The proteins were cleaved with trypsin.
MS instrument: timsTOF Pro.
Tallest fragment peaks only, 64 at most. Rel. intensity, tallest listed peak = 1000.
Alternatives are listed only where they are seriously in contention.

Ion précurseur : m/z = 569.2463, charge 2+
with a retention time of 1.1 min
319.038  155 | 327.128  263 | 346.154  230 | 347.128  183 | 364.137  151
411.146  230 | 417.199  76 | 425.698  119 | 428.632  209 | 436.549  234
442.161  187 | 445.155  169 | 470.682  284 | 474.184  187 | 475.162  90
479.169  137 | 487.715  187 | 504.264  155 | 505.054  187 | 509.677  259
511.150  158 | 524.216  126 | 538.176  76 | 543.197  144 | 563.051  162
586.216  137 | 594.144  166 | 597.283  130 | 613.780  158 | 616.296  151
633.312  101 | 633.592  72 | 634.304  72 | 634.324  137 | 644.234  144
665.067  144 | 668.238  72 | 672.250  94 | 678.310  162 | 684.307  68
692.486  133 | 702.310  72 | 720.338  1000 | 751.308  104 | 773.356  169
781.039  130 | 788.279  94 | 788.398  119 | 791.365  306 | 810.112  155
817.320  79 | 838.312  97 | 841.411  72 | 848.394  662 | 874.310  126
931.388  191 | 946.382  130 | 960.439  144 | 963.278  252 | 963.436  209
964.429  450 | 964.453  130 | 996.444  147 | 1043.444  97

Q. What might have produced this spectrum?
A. SSDGASEEEVK (0.99)

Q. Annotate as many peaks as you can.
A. 475.16: internal SEEE | 504.26: y(4) | 633.31: y(5) | 720.34: y(6) | 773.36: y(7)-H2O | 791.37: y(7) | 848.39: y(8) | 874.31: b(9)-H2O | 946.38: y(9)-NH3 | 963.44: y(9)

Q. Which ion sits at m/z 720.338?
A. The peak at m/z 720.338 is the ion y(6), which here means the last 6 residues (SEEEVK), charge 1+.

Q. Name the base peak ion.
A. The m/z 720.338 peak is y(6), meaning the last 6 residues (SEEEVK), charge 1+.

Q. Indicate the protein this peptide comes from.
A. H-2 class I histocompatibility antigen, Q10 alpha chain isoform X1 (LOC106569936, A0ABM3CVN0, Salmo salar), residues 490 to 500; the same sequence is also encoded elsewhere (other genes: 1).